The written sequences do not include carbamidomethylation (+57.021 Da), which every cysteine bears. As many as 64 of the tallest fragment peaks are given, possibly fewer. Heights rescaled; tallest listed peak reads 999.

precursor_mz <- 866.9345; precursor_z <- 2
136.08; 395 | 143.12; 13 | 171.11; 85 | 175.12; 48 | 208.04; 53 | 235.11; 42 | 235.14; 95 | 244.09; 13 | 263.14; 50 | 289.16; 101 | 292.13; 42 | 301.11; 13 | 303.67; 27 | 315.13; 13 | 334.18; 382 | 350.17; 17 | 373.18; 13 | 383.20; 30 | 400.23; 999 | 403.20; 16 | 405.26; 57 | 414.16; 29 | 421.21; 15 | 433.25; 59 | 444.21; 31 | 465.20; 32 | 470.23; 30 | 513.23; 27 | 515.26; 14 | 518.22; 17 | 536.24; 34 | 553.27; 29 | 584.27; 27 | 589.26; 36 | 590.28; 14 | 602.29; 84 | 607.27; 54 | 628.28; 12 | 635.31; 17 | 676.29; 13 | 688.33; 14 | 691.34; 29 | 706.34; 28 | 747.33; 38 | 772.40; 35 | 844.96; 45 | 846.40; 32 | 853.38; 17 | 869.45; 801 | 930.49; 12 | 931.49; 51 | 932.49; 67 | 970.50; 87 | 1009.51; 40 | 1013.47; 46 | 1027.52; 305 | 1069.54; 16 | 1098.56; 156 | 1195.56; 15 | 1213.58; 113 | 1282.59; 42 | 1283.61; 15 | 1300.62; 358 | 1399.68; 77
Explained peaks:
* 175.12 = y1
* 400.23 = y4
* 515.26 = y5
* 602.29 = y6
* 772.40 = y8
* 869.45 = y9
* 970.50 = y10
* 1027.52 = y11
* 1098.56 = y12
* 1213.58 = y13
* 1300.62 = y14
* 1399.68 = y15
* 171.11 = b2
* 334.18 = b3
* 433.25 = b4
* 635.31 = b6
* 706.34 = b7
* 383.20 = y4-NH3
* 1009.51 = y11-H2O
* 1282.59 = y14-H2O
* 691.34 = y15-H2O 2+
* 688.33 = b7-H2O
* 846.40 = b9-H2O
* 143.12 = a2
* 235.11 = int(AY)
* 235.14 = int(YV-CO)
* 244.09 = int(DAG)
* 263.14 = int(YV)
* 350.17 = int(YVS)
* 421.21 = int(AYVS)
* 465.20 = int(YVSD)
* 470.23 = int(PGISD)
* 136.08 = immonium Y
Assignment: VAYVSDAGTPGISDPGAR
Confidence: 0.99
Also possible: nothing close
PTMs: none | Elemental formula: C74H117N21O27 | Theoretical neutral mass: 1731.8428 Da | Error: +6.7 ppm | Intensity explained: 82% | Neutral mass: 1731.854 Da

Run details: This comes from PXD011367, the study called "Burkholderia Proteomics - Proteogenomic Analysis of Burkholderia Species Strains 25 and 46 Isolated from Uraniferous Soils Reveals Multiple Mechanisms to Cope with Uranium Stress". The sample was sourced from Burkholderia sp. H5.7(2011). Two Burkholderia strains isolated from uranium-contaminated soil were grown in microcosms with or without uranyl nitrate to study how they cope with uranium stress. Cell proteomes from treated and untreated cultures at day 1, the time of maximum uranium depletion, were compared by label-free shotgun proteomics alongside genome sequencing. Conditions of this sample: strain: SRS-46; genome: SAMN08567954; material: cells; treatment: untreated (no uranium); dose: 0 µM uranium; time: 1 day; medium: 4 M medium with 0.04% yeast extract. The protease here was trypsin. Instrument | Q Exactive.